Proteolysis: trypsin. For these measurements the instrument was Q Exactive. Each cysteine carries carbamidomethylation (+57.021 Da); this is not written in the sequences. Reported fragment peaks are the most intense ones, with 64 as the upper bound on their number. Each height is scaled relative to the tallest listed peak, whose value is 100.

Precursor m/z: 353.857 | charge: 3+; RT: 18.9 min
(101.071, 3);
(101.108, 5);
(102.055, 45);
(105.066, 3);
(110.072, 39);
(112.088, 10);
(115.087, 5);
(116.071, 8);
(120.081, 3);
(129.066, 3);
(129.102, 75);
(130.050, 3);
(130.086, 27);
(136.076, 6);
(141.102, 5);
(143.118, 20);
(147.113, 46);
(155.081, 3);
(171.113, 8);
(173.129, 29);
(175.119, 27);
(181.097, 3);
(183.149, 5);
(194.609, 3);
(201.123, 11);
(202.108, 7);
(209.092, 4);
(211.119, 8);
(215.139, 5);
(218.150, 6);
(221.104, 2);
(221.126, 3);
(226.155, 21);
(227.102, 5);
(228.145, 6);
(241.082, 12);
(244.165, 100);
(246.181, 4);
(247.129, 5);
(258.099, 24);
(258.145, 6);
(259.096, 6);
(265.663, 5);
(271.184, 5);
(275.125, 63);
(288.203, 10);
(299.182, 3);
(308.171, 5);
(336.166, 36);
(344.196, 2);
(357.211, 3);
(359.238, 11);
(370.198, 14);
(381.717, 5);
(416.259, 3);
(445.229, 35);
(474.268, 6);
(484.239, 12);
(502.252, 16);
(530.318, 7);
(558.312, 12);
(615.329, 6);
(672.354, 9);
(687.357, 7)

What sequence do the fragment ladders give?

The precursor ion (m/z 353.857, charge 3+) has a neutral mass of 1058.549 Da.

y-ion ladder, read starting at the C-terminus, from H2O plus a proton (19.018):
y1 147.113: +128.095 = K
y2 244.165: +97.052 = P
y4 502.252: +258.087 = tentatively E + E
y5 615.329: +113.077 = L/I
y6 672.354: +57.025 = G
Intact peptide (MH+) less the final y ion: 387.20 = a gap, not read here

b series read N-terminus first; origin at a proton (1.007):
b2 275.125: +274.118 = tentatively H + H
b4 445.229: +170.104 = a gap that fits A + V, or G + L/I (order open)
b5 558.312: +113.083 = L/I
b6 687.357: +129.045 = E
Gap between the last b ion and the whole peptide (MH+, less water): 354.19 = a gap, not read here

Joining the ladders at b 275.125 and y 672.354: 113.08 = L/I
Joining the ladders at b 687.357 and y 244.165: 129.04 = E

That gives <gap 274.118>LGLEEPK; these steps do not settle the rest. Each L may be isoleucine.

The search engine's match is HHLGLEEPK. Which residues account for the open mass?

274.118 Da is HH, whose residues add up to 274.118.
Total: 1058.551 Da calculated, 1058.549 Da from the precursor.

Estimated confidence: 99%
Annotation:
147.113 y1
244.165 y2
502.252 y4
615.329 y5
308.171 y5^2
672.354 y6
275.125 b2
194.609 b3^2
445.229 b4
558.312 b5
687.357 b6
129.102 y1-18
130.086 y1-17
226.155 y2-18
484.239 y4-18
370.198 b3-18
247.129 a2
530.318 a5
143.118 LG-28 internal
171.113 LG internal
209.092 EP-18 internal
227.102 EP internal
101.108 imm. K
102.055 imm. E
110.072 imm. H